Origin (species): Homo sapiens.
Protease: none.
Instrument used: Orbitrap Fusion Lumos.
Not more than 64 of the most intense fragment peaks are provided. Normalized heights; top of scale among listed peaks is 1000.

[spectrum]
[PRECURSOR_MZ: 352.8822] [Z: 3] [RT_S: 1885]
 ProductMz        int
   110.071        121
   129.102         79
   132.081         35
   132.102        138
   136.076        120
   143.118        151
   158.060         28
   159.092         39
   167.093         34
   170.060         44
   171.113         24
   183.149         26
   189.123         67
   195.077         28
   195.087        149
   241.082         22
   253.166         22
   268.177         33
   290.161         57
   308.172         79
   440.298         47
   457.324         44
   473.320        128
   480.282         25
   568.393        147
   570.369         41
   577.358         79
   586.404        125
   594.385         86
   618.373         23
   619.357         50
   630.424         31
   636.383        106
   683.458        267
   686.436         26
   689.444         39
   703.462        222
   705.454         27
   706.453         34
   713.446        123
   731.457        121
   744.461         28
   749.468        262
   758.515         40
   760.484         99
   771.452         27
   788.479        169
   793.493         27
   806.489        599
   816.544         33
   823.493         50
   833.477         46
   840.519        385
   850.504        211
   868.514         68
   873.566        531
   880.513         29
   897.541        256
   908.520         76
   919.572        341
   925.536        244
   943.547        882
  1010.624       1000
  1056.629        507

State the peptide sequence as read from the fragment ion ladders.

Precursor record: m/z 352.8822 | charge 3+ | neutral mass 1055.625 Da.

y ladder (C-terminus first), start = water + proton (19.018):
y1 132.102: +113.084 = L/I
y2 189.123: +57.021 = G
y4 480.282: +291.159 = a gap that may be K + Y (this step gives no order)
y5 636.383: +156.101 = R
y6 749.468: +113.085 = L/I
y8 919.572: +170.104 = a gap that may be A + V, or G + L/I (this step gives no order)
Taking the last y ion from MH+ leaves 137.06 = H

Start at 1.007 (a proton) and follow the b series from the N-terminus:
b2 195.087: +194.080 = a gap that may be G + H (this step gives no order)
b3 308.172: +113.085 = L/I
b5 577.358: +269.186 = a gap that may be L/I + R (this step gives no order)
b6 705.454: +128.096 = K
b7 868.514: +163.060 = Y
b8 925.536: +57.022 = G
What remains between the final b ion and the whole peptide (MH+, less water)? 113.09 = L/I

Given the precursor mass, the b ion at 195.087 and the y ion at 919.572 break bonds that are 57.02 apart: G

Match: HGLIRKYGL, calculated mass 1055.624 Da. The ladders do not distinguish L from I.

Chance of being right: 99%
Ion assignments: 110.071 immonium H | 132.102 y1 | 136.076 immonium Y | 167.093 a2 | 171.113 y2-18 | 189.123 y2 | 195.087 b2 | 290.161 b3-18 | 308.172 b3 | 440.298 internal-GLIR | 480.282 y4 | 577.358 b5 | 619.357 y5-17 | 636.383 y5 | 705.454 b6 | 749.468 y6 | 840.519 a7 | 850.504 b7-18 | 868.514 b7 | 897.541 a8 | 919.572 y8 | 925.536 b8 | 1056.629 precursor